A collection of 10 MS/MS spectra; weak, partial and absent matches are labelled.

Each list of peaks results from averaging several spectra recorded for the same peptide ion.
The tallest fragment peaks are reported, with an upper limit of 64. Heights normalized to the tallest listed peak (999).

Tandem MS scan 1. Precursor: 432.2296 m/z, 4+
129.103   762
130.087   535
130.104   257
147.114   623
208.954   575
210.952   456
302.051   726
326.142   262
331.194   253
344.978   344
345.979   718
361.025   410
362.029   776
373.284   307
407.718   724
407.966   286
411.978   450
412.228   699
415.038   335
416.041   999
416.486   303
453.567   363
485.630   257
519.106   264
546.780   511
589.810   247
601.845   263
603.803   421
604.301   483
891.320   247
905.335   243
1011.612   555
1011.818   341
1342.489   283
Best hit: HRHRYEVNNM[Oxidation]LLK
Confidence: strong, 90%
Cleavages seen: 4 of 12
Taxon: Escherichia coli
Matched peaks:
129.103   762 <y1-H2O>
130.087   535 <y1-NH3>
130.104   257 <?>
147.114   623 <y1>
208.954   575 <?>
210.952   456 <?>
302.051   726 <?>
326.142   262 <?>
331.194   253 <?>
344.978   344 <?>
345.979   718 <?>
361.025   410 <?>
362.029   776 <?>
373.284   307 <y3>
407.718   724 <?>
407.966   286 <?>
411.978   450 <?>
412.228   699 <?>
415.038   335 <?>
416.041   999 <?>
416.486   303 <?>
453.567   363 <?>
485.630   257 <?>
519.106   264 <?>
546.780   511 <b8(2+)>
589.810   247 <?>
601.845   263 <?>
603.803   421 <b9(2+)>
604.301   483 <b9(2+)+i>
891.320   247 <?>
905.335   243 <?>
1011.612   555 <?>
1011.818   341 <?>
1342.489   283 <?>

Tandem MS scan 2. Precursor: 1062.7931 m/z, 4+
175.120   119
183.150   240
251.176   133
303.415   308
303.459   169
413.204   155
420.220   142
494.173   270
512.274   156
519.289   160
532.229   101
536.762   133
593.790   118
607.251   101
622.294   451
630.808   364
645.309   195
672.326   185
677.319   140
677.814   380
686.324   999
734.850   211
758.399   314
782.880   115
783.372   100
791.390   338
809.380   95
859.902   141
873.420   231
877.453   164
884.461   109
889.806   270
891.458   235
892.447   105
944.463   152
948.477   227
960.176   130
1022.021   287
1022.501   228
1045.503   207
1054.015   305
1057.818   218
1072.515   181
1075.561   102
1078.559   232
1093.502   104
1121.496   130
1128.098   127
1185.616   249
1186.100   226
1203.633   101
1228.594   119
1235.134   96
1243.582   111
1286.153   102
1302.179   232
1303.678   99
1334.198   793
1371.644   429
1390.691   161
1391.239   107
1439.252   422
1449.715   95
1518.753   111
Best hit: HEHQLIDAQNGQPLPTVDVIFPIVHGTLGEDGSLQGM[Oxidation]LR
Confidence: very strong, 99%
Cleavages seen: 20 of 38
Taxon: Escherichia coli
Matched peaks:
175.120   119 <y1>
183.150   240 <?>
251.176   133 <?>
303.415   308 <?>
303.459   169 <?>
413.204   155 <int. PTVD>
420.220   142 <?>
494.173   270 <?>
512.274   156 <int. PTVDV>
519.289   160 <?>
532.229   101 <b4>
536.762   133 <b9(2+)>
593.790   118 <b10(2+)>
607.251   101 <?>
622.294   451 <b11(2+)>
630.808   364 <?>
645.309   195 <b5>
672.326   185 <?>
677.319   140 <b12-H2O(2+)>
677.814   380 <b12-NH3(2+)>
686.324   999 <b12(2+)>
734.850   211 <b13(2+)>
758.399   314 <b6>
782.880   115 <b14-NH3(2+)>
783.372   100 <b14-NH3(2+)+i>
791.390   338 <b14(2+)>
809.380   95 <?>
859.902   141 <?>
873.420   231 <b7>
877.453   164 <y8>
884.461   109 <?>
889.806   270 <y25(3+)>
891.458   235 <y17-NH3(2+)>
892.447   105 <?>
944.463   152 <b8>
948.477   227 <y18(2+)>
960.176   130 <?>
1022.021   287 <y19(2+)>
1022.501   228 <?>
1045.503   207 <?>
1054.015   305 <?>
1057.818   218 <?>
1072.515   181 <b9>
1075.561   102 <?>
1078.559   232 <y20(2+)>
1093.502   104 <?>
1121.496   130 <?>
1128.098   127 <y21(2+)>
1185.616   249 <y22(2+)>
1186.100   226 <y22(2+)+i>
1203.633   101 <?>
1228.594   119 <?>
1235.134   96 <y23(2+)>
1243.582   111 <b11>
1286.153   102 <?>
1302.179   232 <y25-CH4SO(2+)>
1303.678   99 <?>
1334.198   793 <y25(2+)>
1371.644   429 <b12>
1390.691   161 <?>
1391.239   107 <b25-H2O(2+)>
1439.252   422 <y27(2+)>
1449.715   95 <y14>
1518.753   111 <?>

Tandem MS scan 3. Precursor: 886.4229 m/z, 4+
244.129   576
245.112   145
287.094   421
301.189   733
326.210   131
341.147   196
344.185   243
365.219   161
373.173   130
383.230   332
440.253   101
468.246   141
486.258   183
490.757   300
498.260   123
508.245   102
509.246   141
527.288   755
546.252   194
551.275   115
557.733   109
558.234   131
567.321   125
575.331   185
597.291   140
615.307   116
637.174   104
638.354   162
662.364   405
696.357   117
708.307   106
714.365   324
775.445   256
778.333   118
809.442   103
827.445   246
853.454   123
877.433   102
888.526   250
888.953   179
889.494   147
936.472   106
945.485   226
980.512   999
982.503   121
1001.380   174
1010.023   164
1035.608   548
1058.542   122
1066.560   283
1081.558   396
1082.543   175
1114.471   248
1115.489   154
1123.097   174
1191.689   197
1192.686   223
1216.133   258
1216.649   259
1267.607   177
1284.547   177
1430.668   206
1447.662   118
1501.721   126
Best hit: GSVELVEIPTN[Deamidated]DETNDN[Deamidated]IVAYWTPDQLPEPGK
Confidence: very weak, 30%
Competing matches: GSVELVEIPTNDETN[Deamidated]DN[Deamidated]IVAYWTPDQLPEPGK (very weak, 30%); GSVELVEIPTN[Deamidated]DETN[Deamidated]DNIVAYWTPDQLPEPGK (very weak, 30%)
Taxon: Escherichia coli
Matched peaks under the best match:
244.129   576 <b3>
245.112   145 <?>
287.094   421 <?>
301.189   733 <y3>
326.210   131 <?>
341.147   196 <int. PDQ>
344.185   243 <?>
365.219   161 <?>
373.173   130 <b4>
383.230   332 <?>
440.253   101 <?>
468.246   141 <b5-H2O>
486.258   183 <b5>
490.757   300 <y9(2+)>
498.260   123 <?>
508.245   102 <?>
509.246   141 <?>
527.288   755 <y5>
546.252   194 <?>
551.275   115 <?>
557.733   109 <?>
558.234   131 <?>
567.321   125 <b6-H2O>
575.331   185 <?>
597.291   140 <?>
615.307   116 <?>
637.174   104 <?>
638.354   162 <?>
662.364   405 <?>
696.357   117 <b7-H2O>
708.307   106 <?>
714.365   324 <b7>
775.445   256 <?>
778.333   118 <?>
809.442   103 <b8-H2O>
827.445   246 <b8>
853.454   123 <?>
877.433   102 <?>
888.526   250 <?>
888.953   179 <?>
889.494   147 <?>
936.472   106 <?>
945.485   226 <?>
980.512   999 <y9>
982.503   121 <?>
1001.380   174 <?>
1010.023   164 <?>
1035.608   548 <?>
1058.542   122 <?>
1066.560   283 <?>
1081.558   396 <y10>
1082.543   175 <?>
1114.471   248 <?>
1115.489   154 <?>
1123.097   174 <?>
1191.689   197 <?>
1192.686   223 <?>
1216.133   258 <?>
1216.649   259 <?>
1267.607   177 <y11>
1284.547   177 <?>
1430.668   206 <y12>
1447.662   118 <?>
1501.721   126 <y13>

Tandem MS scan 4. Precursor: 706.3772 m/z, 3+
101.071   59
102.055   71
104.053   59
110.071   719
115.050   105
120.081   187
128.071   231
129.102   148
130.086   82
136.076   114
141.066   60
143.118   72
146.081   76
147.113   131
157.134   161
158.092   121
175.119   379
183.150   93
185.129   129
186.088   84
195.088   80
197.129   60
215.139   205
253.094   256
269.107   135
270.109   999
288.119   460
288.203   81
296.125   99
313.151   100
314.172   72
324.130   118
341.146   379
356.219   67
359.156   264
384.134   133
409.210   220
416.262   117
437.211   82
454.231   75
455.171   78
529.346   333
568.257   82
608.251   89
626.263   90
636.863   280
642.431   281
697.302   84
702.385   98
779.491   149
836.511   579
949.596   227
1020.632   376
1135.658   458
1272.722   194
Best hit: GVN[Deamidated]AIELM[Oxidation]HDAIGHILQLR
Confidence: very strong, 99%
Cleavages seen: 11 of 18
Taxon: Escherichia coli
Matched peaks:
101.071   59 <immonium Q>
102.055   71 <immonium E>
104.053   59 <immonium M>
110.071   719 <immonium H>
115.050   105 <?>
120.081   187 <?>
128.071   231 <?>
129.102   148 <a2>
130.086   82 <?>
136.076   114 <?>
141.066   60 <?>
143.118   72 <?>
146.081   76 <?>
147.113   131 <?>
157.134   161 <int. AI-CO>
158.092   121 <y1-NH3>
175.119   379 <y1>
183.150   93 <?>
185.129   129 <int. AI>
186.088   84 <?>
195.088   80 <int. GH>
197.129   60 <?>
215.139   205 <?>
253.094   256 <int. HD>
269.107   135 <?>
270.109   999 <?>
288.119   460 <?>
288.203   81 <y2>
296.125   99 <?>
313.151   100 <?>
314.172   72 <int. AIE>
324.130   118 <int. HDA>
341.146   379 <?>
356.219   67 <int. IEL>
359.156   264 <?>
384.134   133 <?>
409.210   220 <?>
416.262   117 <y3>
437.211   82 <int. HDAI>
454.231   75 <?>
455.171   78 <?>
529.346   333 <y4>
568.257   82 <b6-NH3>
608.251   89 <?>
626.263   90 <?>
636.863   280 <y11(2+)>
642.431   281 <y5>
697.302   84 <?>
702.385   98 <?>
779.491   149 <y6>
836.511   579 <y7>
949.596   227 <y8>
1020.632   376 <y9>
1135.658   458 <y10>
1272.722   194 <y11>

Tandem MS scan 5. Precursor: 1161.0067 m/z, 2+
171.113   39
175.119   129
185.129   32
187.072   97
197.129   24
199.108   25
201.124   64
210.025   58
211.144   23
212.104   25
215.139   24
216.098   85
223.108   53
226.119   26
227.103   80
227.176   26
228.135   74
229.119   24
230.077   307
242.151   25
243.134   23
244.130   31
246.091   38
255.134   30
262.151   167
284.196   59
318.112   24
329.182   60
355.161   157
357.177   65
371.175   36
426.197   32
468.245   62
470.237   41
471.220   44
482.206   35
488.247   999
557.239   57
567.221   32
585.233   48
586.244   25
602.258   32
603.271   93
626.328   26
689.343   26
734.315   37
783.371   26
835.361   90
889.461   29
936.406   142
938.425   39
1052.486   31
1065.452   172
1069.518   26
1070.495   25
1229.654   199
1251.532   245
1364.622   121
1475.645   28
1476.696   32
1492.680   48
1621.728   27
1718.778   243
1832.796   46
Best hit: GLGEMN[Deamidated]PEQLWETTMDPESR
Confidence: very strong, 99%
Cleavages seen: 15 of 19
Taxon: Escherichia coli
Matched peaks:
171.113   39 <b2>
175.119   129 <y1>
185.129   32 <?>
187.072   97 <int. GE>
197.129   24 <?>
199.108   25 <int. PE-CO>
201.124   64 <?>
210.025   58 <?>
211.144   23 <?>
212.104   25 <?>
215.139   24 <?>
216.098   85 <?>
223.108   53 <?>
226.119   26 <?>
227.103   80 <int. PE>
227.176   26 <?>
228.135   74 <b3>
229.119   24 <?>
230.077   307 <?>
242.151   25 <int. QL>
243.134   23 <?>
244.130   31 <?>
246.091   38 <?>
255.134   30 <?>
262.151   167 <y2>
284.196   59 <?>
318.112   24 <int. GEM>
329.182   60 <a4>
355.161   157 <int. PEQ>
357.177   65 <b4>
371.175   36 <?>
426.197   32 <?>
468.245   62 <int. PEQL>
470.237   41 <y4-H2O>
471.220   44 <y4-NH3>
482.206   35 <?>
488.247   999 <y4>
557.239   57 <?>
567.221   32 <?>
585.233   48 <b6-H2O>
586.244   25 <y5-NH3>
602.258   32 <?>
603.271   93 <y5>
626.328   26 <?>
689.343   26 <?>
734.315   37 <y6>
783.371   26 <int. PEQLWE>
835.361   90 <y7>
889.461   29 <?>
936.406   142 <y8>
938.425   39 <?>
1052.486   31 <b10-H2O>
1065.452   172 <y9>
1069.518   26 <?>
1070.495   25 <b10>
1229.654   199 <?>
1251.532   245 <y10>
1364.622   121 <y11>
1475.645   28 <y12-NH3>
1476.696   32 <?>
1492.680   48 <y12>
1621.728   27 <y13>
1718.778   243 <?>
1832.796   46 <?>

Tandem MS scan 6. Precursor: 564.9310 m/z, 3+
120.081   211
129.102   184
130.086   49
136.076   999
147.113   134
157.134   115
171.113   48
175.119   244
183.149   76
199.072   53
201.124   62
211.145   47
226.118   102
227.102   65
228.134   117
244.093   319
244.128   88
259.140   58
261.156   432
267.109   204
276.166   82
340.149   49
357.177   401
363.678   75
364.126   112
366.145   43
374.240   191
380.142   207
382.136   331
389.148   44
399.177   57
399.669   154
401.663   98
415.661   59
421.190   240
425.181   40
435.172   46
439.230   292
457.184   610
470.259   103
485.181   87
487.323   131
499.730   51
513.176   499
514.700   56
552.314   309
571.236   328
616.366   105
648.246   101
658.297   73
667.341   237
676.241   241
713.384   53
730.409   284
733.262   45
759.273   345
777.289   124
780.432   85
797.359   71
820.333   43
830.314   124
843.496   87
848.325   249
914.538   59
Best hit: HEDMYTAIN[Deamidated]ELIN[Deamidated]K
Confidence: very strong, 99%
Cleavages seen: 7 of 13
Taxon: Escherichia coli
Matched peaks:
120.081   211 <?>
129.102   184 <y1-H2O>
130.086   49 <y1-NH3>
136.076   999 <immonium Y>
147.113   134 <y1>
157.134   115 <?>
171.113   48 <?>
175.119   244 <?>
183.149   76 <?>
199.072   53 <?>
201.124   62 <?>
211.145   47 <?>
226.118   102 <?>
227.102   65 <?>
228.134   117 <?>
244.093   319 <?>
244.128   88 <y2-H2O>
259.140   58 <?>
261.156   432 <?>
267.109   204 <b2>
276.166   82 <?>
340.149   49 <?>
357.177   401 <?>
363.678   75 <?>
364.126   112 <b3-H2O>
366.145   43 <?>
374.240   191 <?>
380.142   207 <b6-H2O(2+)>
382.136   331 <b3>
389.148   44 <b6(2+)>
399.177   57 <?>
399.669   154 <?>
401.663   98 <?>
415.661   59 <b7-H2O(2+)>
421.190   240 <?>
425.181   40 <?>
435.172   46 <?>
439.230   292 <?>
457.184   610 <?>
470.259   103 <?>
485.181   87 <a4>
487.323   131 <?>
499.730   51 <?>
513.176   499 <b4>
514.700   56 <?>
552.314   309 <?>
571.236   328 <?>
616.366   105 <?>
648.246   101 <a5>
658.297   73 <?>
667.341   237 <?>
676.241   241 <b5>
713.384   53 <?>
730.409   284 <?>
733.262   45 <?>
759.273   345 <b6-H2O>
777.289   124 <b6>
780.432   85 <?>
797.359   71 <?>
820.333   43 <a7>
830.314   124 <b7-H2O>
843.496   87 <?>
848.325   249 <b7>
914.538   59 <?>

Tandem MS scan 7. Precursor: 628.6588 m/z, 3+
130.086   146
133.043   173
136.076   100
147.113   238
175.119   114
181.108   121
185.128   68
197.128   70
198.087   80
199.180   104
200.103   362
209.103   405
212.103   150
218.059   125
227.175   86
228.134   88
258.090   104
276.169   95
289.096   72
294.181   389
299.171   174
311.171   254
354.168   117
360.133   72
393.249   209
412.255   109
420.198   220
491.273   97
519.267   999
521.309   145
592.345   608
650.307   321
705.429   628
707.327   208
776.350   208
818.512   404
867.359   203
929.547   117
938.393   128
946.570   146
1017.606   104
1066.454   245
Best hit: HAPNVMGC[Carbamidomethyl]AQLIAQVFK
Confidence: very strong, 99%
Cleavages seen: 14 of 16
Taxon: Escherichia coli
Matched peaks:
130.086   146 <y1-NH3>
133.043   173 <immonium C(cam)>
136.076   100 <?>
147.113   238 <y1>
175.119   114 <?>
181.108   121 <a2>
185.128   68 <int. IA>
197.128   70 <y3(2+)>
198.087   80 <?>
199.180   104 <int. LI-CO>
200.103   362 <int. AQ>
209.103   405 <b2>
212.103   150 <int. PN>
218.059   125 <int. GC[Carbamidomethyl]>
227.175   86 <int. LI>
228.134   88 <int. QV>
258.090   104 <?>
276.169   95 <y2-H2O>
289.096   72 <int. GC[Carbamidomethyl]A>
294.181   389 <y2>
299.171   174 <int. AQV>
311.171   254 <int. PNV>
354.168   117 <b7(2+)>
360.133   72 <int. C[Carbamidomethyl]AQ>
393.249   209 <y3>
412.255   109 <int. IAQV>
420.198   220 <b4>
491.273   97 <a5>
519.267   999 <b5>
521.309   145 <y4>
592.345   608 <y5>
650.307   321 <b6>
705.429   628 <y6>
707.327   208 <b7>
776.350   208 <?>
818.512   404 <y7>
867.359   203 <b8>
929.547   117 <y8-NH3>
938.393   128 <b9>
946.570   146 <y8>
1017.606   104 <y9>
1066.454   245 <b10>

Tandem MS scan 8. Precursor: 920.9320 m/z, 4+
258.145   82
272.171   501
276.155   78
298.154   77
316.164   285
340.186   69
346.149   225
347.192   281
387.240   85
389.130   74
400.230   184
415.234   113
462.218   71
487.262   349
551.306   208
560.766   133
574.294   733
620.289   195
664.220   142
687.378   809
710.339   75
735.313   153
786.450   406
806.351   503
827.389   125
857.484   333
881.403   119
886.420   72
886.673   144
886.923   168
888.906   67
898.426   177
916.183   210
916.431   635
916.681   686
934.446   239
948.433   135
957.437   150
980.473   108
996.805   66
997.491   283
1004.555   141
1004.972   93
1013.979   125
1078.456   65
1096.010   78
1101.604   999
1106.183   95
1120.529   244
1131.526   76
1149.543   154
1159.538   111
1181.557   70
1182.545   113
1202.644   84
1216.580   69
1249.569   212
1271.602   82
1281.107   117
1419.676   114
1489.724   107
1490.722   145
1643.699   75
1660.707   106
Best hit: HPELTDMVIFREN[Deamidated]SEDIYAGIEWKADSADAEK
Confidence: strong, 90%
Cleavages seen: 15 of 31
Taxon: Escherichia coli
Matched peaks:
258.145   82 <y2-H2O>
272.171   501 <?>
276.155   78 <y2>
298.154   77 <?>
316.164   285 <?>
340.186   69 <int. PEL>
346.149   225 <b3-H2O>
347.192   281 <y3>
387.240   85 <?>
389.130   74 <int. DSAD>
400.230   184 <?>
415.234   113 <?>
462.218   71 <y4>
487.262   349 <?>
551.306   208 <?>
560.766   133 <y10(2+)>
574.294   733 <?>
620.289   195 <y6>
664.220   142 <?>
687.378   809 <?>
710.339   75 <y13(2+)>
735.313   153 <y7>
786.450   406 <?>
806.351   503 <y8>
827.389   125 <y15(2+)>
857.484   333 <?>
881.403   119 <?>
886.420   72 <?>
886.673   144 <y31(4+)>
886.923   168 <y31(4+)+i>
888.906   67 <?>
898.426   177 <?>
916.183   210 <?>
916.431   635 <b23(3+)>
916.681   686 <precursor-NH3(4+)>
934.446   239 <y9>
948.433   135 <?>
957.437   150 <?>
980.473   108 <?>
996.805   66 <y26(3+)>
997.491   283 <?>
1004.555   141 <?>
1004.972   93 <?>
1013.979   125 <?>
1078.456   65 <?>
1096.010   78 <b18(2+)>
1101.604   999 <?>
1106.183   95 <?>
1120.529   244 <y10>
1131.526   76 <b19(2+)>
1149.543   154 <y30(3+)>
1159.538   111 <?>
1181.557   70 <?>
1182.545   113 <?>
1202.644   84 <?>
1216.580   69 <b21(2+)>
1249.569   212 <y11>
1271.602   82 <?>
1281.107   117 <b22(2+)>
1419.676   114 <y13>
1489.724   107 <?>
1490.722   145 <y14>
1643.699   75 <?>
1660.707   106 <?>

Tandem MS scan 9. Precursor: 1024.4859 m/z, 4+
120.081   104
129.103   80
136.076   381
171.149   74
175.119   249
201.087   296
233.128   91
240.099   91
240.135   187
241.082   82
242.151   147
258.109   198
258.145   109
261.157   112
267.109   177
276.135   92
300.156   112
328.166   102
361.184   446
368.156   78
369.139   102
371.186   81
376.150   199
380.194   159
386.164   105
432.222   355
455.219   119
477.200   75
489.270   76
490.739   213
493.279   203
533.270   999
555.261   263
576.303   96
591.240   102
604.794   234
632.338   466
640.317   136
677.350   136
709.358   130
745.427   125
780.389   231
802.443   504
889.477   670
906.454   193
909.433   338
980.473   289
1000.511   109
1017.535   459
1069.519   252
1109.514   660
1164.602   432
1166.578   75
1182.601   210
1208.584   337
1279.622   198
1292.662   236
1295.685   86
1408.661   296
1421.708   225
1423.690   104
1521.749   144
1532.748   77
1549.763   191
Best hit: GSIIAN[Deamidated]MLQEHDN[Deamidated]PFTLYPYDTNYLIYTQTSDLNK
Confidence: very weak, 35%
Competing matches: GSIIAN[Deamidated]MLQEHDNPFTLYPYDTN[Deamidated]YLIYTQTSDLNK (very weak, 30%); GSIIANMLQEHDN[Deamidated]PFTLYPYDTN[Deamidated]YLIYTQTSDLNK (very weak, 25%)
Taxon: Escherichia coli
Matched peaks under the best match:
120.081   104 <immonium F>
129.103   80 <y1-H2O>
136.076   381 <immonium Y>
171.149   74 <?>
175.119   249 <?>
201.087   296 <?>
233.128   91 <?>
240.099   91 <?>
240.135   187 <b3-H2O>
241.082   82 <?>
242.151   147 <?>
258.109   198 <?>
258.145   109 <b3>
261.157   112 <y2>
267.109   177 <?>
276.135   92 <?>
300.156   112 <?>
328.166   102 <?>
361.184   446 <?>
368.156   78 <?>
369.139   102 <?>
371.186   81 <?>
376.150   199 <?>
380.194   159 <?>
386.164   105 <?>
432.222   355 <?>
455.219   119 <?>
477.200   75 <?>
489.270   76 <y4>
490.739   213 <?>
493.279   203 <?>
533.270   999 <?>
555.261   263 <?>
576.303   96 <y5>
591.240   102 <?>
604.794   234 <?>
632.338   466 <?>
640.317   136 <?>
677.350   136 <y6>
709.358   130 <?>
745.427   125 <?>
780.389   231 <?>
802.443   504 <?>
889.477   670 <?>
906.454   193 <y8>
909.433   338 <?>
980.473   289 <?>
1000.511   109 <?>
1017.535   459 <?>
1069.519   252 <y9>
1109.514   660 <?>
1164.602   432 <y10-H2O>
1166.578   75 <?>
1182.601   210 <y10>
1208.584   337 <?>
1279.622   198 <?>
1292.662   236 <?>
1295.685   86 <y11>
1408.661   296 <?>
1421.708   225 <?>
1423.690   104 <?>
1521.749   144 <?>
1532.748   77 <?>
1549.763   191 <?>

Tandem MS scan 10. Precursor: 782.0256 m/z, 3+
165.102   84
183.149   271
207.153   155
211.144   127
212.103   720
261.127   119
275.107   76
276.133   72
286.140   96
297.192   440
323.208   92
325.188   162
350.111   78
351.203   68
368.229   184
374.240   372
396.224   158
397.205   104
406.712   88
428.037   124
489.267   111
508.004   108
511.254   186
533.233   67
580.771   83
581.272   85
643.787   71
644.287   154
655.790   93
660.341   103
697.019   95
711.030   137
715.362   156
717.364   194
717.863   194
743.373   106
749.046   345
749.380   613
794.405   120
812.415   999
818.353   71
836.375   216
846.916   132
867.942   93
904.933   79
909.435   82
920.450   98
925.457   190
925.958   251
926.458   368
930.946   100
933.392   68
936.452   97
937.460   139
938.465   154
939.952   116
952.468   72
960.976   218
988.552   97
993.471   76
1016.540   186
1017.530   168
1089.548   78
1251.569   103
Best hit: GPLADGIVIT[Phospho]PSH[Phospho]NPPEDGGIK
Confidence: moderate, 80%
Competing matches: GPLADGIVITPS[Phospho]H[Phospho]NPPEDGGIK (very weak, 10%)
Taxon: Escherichia coli
Matched peaks under the best match:
165.102   84 <?>
183.149   271 <?>
207.153   155 <?>
211.144   127 <?>
212.103   720 <?>
261.127   119 <?>
275.107   76 <?>
276.133   72 <?>
286.140   96 <int. DGI>
297.192   440 <?>
323.208   92 <?>
325.188   162 <?>
350.111   78 <?>
351.203   68 <?>
368.229   184 <?>
374.240   372 <y4>
396.224   158 <?>
397.205   104 <int. PLAD>
406.712   88 <y8(2+)>
428.037   124 <?>
489.267   111 <y5>
508.004   108 <?>
511.254   186 <b6>
533.233   67 <?>
580.771   83 <?>
581.272   85 <?>
643.787   71 <?>
644.287   154 <?>
655.790   93 <?>
660.341   103 <?>
697.019   95 <?>
711.030   137 <?>
715.362   156 <y7>
717.364   194 <?>
717.863   194 <?>
743.373   106 <?>
749.046   345 <?>
749.380   613 <?>
794.405   120 <y8-H2O>
812.415   999 <y8>
818.353   71 <?>
836.375   216 <?>
846.916   132 <?>
867.942   93 <?>
904.933   79 <?>
909.435   82 <y9-NH3>
920.450   98 <?>
925.457   190 <?>
925.958   251 <?>
926.458   368 <y9>
930.946   100 <?>
933.392   68 <?>
936.452   97 <?>
937.460   139 <?>
938.465   154 <?>
939.952   116 <?>
952.468   72 <?>
960.976   218 <?>
988.552   97 <?>
993.471   76 <?>
1016.540   186 <?>
1017.530   168 <?>
1089.548   78 <?>
1251.569   103 <?>

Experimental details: This sample is of Escherichia coli origin. Fragmentation was done with HCD.